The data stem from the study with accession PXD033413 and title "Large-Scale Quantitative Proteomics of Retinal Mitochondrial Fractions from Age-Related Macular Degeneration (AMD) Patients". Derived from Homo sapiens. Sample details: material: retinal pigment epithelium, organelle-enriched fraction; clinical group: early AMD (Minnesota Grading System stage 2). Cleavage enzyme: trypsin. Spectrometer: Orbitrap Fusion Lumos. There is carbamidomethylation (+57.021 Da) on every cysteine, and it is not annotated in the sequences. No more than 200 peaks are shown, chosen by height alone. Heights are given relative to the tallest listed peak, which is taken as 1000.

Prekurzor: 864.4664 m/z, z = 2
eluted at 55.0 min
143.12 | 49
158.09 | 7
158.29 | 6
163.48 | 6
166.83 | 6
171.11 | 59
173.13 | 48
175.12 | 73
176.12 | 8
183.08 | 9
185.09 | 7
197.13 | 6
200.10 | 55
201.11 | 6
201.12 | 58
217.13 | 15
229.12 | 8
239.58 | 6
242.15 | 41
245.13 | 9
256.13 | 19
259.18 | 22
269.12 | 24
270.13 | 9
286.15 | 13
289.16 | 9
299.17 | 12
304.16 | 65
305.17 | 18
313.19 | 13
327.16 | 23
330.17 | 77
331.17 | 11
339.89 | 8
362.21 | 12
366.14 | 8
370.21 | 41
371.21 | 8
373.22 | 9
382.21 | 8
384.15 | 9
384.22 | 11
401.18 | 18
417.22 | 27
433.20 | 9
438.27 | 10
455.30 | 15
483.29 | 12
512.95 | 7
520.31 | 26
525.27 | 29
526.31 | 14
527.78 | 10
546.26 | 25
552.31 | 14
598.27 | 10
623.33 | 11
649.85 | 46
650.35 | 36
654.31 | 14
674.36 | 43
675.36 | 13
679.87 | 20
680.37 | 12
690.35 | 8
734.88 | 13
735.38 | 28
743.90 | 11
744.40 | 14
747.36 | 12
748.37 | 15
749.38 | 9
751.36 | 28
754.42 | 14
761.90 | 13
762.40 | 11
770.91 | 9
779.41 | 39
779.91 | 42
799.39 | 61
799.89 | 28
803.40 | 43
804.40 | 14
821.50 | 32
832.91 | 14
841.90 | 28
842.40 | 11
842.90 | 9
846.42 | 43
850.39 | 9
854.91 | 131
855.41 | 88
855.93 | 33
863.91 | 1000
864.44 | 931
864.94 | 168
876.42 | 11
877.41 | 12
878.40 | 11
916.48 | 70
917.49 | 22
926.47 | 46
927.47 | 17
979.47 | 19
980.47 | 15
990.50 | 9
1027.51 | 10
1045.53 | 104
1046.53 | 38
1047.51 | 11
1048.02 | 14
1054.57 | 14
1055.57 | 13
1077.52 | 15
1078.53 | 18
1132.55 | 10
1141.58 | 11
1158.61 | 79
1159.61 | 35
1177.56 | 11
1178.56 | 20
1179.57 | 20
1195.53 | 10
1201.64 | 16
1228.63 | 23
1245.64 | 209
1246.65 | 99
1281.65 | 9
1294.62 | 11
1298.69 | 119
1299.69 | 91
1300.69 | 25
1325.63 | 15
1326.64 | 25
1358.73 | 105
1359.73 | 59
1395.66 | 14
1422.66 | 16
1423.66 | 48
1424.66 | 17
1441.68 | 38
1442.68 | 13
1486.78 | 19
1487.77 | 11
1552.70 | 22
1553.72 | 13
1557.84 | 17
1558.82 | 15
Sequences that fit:
  AVAQLSLELEKEQNR, 0.99
Modified residues: none; Elemental formula: C73H126N22O26; Theoretical neutral mass: 1726.9214 Da; Precursor mass error: -1.8 ppm; Bond coverage: 13 of 14; Source protein: Coiled-coil domain-containing protein 127 (CCDC127, Q96BQ5); Species: Homo sapiens
Annotation:
| m/z | ion |
|---|---|
| 175.12 | y1 |
| 289.16 | y2 |
| 417.22 | y3 |
| 546.26 | y4 |
| 674.36 | y5 |
| 803.40 | y6 |
| 916.48 | y7 |
| 1045.53 | y8 |
| 1158.61 | y9 |
| 1245.64 | y10 |
| 623.33 | y10^2+ |
| 1358.73 | y11 |
| 679.87 | y11^2+ |
| 1486.78 | y12 |
| 743.90 | y12^2+ |
| 779.41 | y13^2+ |
| 171.11 | b2 |
| 242.15 | b3 |
| 370.21 | b4 |
| 483.29 | b5 |
| 1054.57 | b10 |
| 158.09 | y1-NH3 |
| 1027.51 | y8-H2O |
| 1141.58 | y9-NH3 |
| 1228.63 | y10-NH3 |
| 734.88 | y12-H2O^2+ |
| 735.38 | y12-NH3^2+ |
| 770.91 | y13-NH3^2+ |
| 552.31 | b6-H2O |
| 143.12 | a2 |
| 455.30 | a5 |
| 173.13 | int(LS-CO) |
| 200.10 | int(AQ) |
| 201.12 | int(LS) |
| 299.17 | int(VAQ) |
| 313.19 | int(AQL) |
| 330.17 | int(SLE) |
| 176.12 | y1 isotope |
| 201.11 | int(AQ) isotope |
| 331.17 | int(SLE) isotope |
| 371.21 | b4 isotope |
| 675.36 | y5 isotope |
| 680.37 | y11^2+ isotope |
| 744.40 | y12^2+ isotope |
| 779.91 | y13^2+ isotope |
| 804.40 | y6 isotope |
| 917.49 | y7 isotope |
| 1046.53 | y8 isotope |
| 1055.57 | b10 isotope |
| 1159.61 | y9 isotope |
| 1246.65 | y10 isotope |
| 1359.73 | y11 isotope |